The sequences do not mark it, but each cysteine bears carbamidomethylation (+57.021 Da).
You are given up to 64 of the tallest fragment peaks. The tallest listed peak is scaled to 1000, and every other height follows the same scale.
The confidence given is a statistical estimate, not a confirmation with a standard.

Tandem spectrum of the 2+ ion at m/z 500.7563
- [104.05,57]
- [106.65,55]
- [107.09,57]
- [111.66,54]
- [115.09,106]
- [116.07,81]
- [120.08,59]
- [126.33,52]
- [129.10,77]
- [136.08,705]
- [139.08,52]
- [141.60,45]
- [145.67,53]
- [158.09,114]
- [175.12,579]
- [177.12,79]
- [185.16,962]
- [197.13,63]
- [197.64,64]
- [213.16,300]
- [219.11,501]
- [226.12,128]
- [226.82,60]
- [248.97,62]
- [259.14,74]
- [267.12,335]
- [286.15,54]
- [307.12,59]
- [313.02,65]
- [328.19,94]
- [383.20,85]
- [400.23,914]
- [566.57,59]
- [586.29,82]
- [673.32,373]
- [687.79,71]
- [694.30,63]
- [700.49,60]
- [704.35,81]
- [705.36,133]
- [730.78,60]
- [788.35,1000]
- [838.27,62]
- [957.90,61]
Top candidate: VLDSADPQR (prob. 99%)
Modifications: none
Chemical formula: C41H69N13O16
Monoisotopic mass: 999.4985 Da
Cleavages seen: 5 of 8
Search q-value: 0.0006
From protein: Rasputin, putative (Bma-gtbp-1, A0A4E9EX33)
Protein's organism: Brugia malayi
Annotated peaks: 175.12 y_1+ | 400.23 y_3+ | 586.29 y_5+ | 673.32 y_6+ | 788.35 y_7+ | 213.16 b_2+ | 328.19 b_3+ | 158.09 y_1-NH3+ | 286.15 y_2-NH3+ | 383.20 y_3-NH3+ | 185.16 a_2+ | 226.12 int(PQ)

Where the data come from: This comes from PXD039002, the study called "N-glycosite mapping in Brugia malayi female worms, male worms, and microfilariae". Organism: Brugia malayi. Conditions of this sample: material: whole worms; time: adult female; treatment: PNGase F deglycosylation in 18O water; extract: total tryptic peptides (no enrichment). Proteolysis was carried out with trypsin. Spectra from Q Exactive, fragmentation method HCD.